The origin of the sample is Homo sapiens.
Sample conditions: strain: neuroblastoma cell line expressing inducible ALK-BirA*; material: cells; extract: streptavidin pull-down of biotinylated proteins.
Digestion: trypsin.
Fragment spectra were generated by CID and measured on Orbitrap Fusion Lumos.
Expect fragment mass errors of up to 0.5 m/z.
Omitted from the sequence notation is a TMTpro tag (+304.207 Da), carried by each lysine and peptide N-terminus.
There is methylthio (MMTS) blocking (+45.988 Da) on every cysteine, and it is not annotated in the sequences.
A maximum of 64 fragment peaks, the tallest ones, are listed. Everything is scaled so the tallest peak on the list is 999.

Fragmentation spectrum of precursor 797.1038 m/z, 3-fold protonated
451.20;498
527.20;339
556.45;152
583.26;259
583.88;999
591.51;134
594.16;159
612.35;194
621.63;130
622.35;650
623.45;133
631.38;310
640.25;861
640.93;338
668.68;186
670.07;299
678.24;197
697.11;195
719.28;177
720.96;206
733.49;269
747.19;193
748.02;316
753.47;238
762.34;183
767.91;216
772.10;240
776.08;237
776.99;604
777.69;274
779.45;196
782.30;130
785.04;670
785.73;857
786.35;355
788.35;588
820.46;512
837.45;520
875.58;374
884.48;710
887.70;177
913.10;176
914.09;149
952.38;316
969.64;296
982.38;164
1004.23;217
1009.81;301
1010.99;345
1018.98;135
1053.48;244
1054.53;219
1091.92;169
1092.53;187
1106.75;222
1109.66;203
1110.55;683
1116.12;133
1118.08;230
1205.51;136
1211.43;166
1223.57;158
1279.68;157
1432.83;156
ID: HTPADVQLIGTDSQGNK [high]
Modified residues: only the fixed ones | Formula: C90[13C]14H171N25[15N]4O34 | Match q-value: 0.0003 | Protein match: Tyrosine-protein kinase ABL2 (ABL2, P42684) | Species: Homo sapiens | Order not shown by the fragments: H1-P3, A4-D5, V6-L8, G10-T11
Assigned peaks: 451.20 is y1, 527.20 is b7(2+) or y7(2+), 583.88 is b8(2+), 612.35 is a3 or y9(2+), 622.35 is y3, 623.45 is y3 iso1, 631.38 is b9-18(2+), 640.25 is b3 or b9(2+), 668.68 is y10(2+) or b10(2+), 719.28 is b11(2+), 767.91 is b12-18(2+), 776.99 is b12(2+), 782.30 is y12(2+), 820.46 is b13(2+), 837.45 is y5, 875.58 is y14(2+), 884.48 is b14(2+), 913.10 is b15(2+), 952.38 is y6, 1053.48 is y7 or b7, 1092.53 is y8-18, 1110.55 is y8, 1223.57 is y9, 1279.68 is b9